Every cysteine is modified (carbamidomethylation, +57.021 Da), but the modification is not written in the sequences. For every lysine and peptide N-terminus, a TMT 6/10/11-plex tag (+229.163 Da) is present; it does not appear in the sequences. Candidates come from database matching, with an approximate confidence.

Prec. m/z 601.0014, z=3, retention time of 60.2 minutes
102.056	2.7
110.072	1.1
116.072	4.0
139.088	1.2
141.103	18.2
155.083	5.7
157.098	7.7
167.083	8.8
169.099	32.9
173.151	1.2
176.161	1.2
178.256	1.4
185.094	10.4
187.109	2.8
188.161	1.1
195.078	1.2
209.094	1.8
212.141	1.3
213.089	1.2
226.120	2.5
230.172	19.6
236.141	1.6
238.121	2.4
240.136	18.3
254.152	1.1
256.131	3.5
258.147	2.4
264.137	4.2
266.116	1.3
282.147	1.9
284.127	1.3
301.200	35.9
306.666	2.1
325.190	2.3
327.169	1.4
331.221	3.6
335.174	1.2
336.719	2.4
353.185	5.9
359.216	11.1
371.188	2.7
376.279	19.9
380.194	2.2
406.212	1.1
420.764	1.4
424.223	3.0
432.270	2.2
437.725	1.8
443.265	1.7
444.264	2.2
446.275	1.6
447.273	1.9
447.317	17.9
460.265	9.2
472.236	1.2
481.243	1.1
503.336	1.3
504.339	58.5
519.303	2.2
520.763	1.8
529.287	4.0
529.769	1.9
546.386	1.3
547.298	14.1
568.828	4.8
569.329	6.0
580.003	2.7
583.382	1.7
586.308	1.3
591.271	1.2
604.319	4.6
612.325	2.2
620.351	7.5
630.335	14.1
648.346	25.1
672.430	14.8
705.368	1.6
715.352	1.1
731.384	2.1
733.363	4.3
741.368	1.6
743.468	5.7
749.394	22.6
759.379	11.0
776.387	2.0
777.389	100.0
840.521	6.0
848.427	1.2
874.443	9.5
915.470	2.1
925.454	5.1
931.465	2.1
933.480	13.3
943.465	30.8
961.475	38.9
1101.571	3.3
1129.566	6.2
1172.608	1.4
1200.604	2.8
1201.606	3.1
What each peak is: 376.28 (y1); 447.32 (y2); 504.34 (y3); 301.20 (y4 2+); 672.43 (y5); 336.72 (y5 2+); 743.47 (y6); 840.52 (y7); 420.76 (y7 2+); 359.22 (b1); 460.27 (b2); 547.30 (b3); 648.35 (b4); 777.39 (b5); 874.44 (b6); 961.48 (b7); 1129.57 (b9); 1200.60 (b10); 583.38 (y4-H2O); 529.29 (b3-H2O); 630.34 (b4-H2O); 759.38 (b5-H2O); 943.47 (b7-H2O); 331.22 (a1); 432.27 (a2); 519.30 (a3); 620.35 (a4); 749.39 (a5); 933.48 (a7); 1101.57 (a9); 1172.61 (a10); 141.10 (PA-CO internal); 155.08 (PG internal); 157.10 (PS-CO internal); 167.08 (PS-H2O internal); 169.10 (PA internal); 185.09 (PS internal); 226.12 (APG internal); 238.12 (SPA-H2O internal); 240.14 (PAA internal); 256.13 (SPA internal); 264.14 (PSP-H2O internal); 282.15 (PSP internal); 327.17 (SPAA internal); 353.19 (PSPA internal); 424.22 (PSPAA internal); 102.06 (Imm-E); 230.17 (cleaved tag); 1201.61 (b10 M+1)
Peptide: Q[+0.9840]TSTEPSPAAPGAK (prob. 99%)
Elemental formula: C72[13C]8H131N17[15N]2O27
Explained intensity: 86%
Bond coverage: 13 of 13
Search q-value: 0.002
Taxon: Desulfitobacterium hafniense
Neutral mass: 1799.982 Da

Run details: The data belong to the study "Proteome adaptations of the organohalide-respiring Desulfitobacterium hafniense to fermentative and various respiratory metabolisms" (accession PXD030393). The sample was taken from Desulfitobacterium hafniense DCB-2. Conditions of this sample: strain: DCB-2; material: cells; extract: OFF-Gel peptide fraction; fraction: 02. Protein digestion was performed with trypsin. Note that the data were acquired on Orbitrap Fusion Lumos with HCD fragmentation.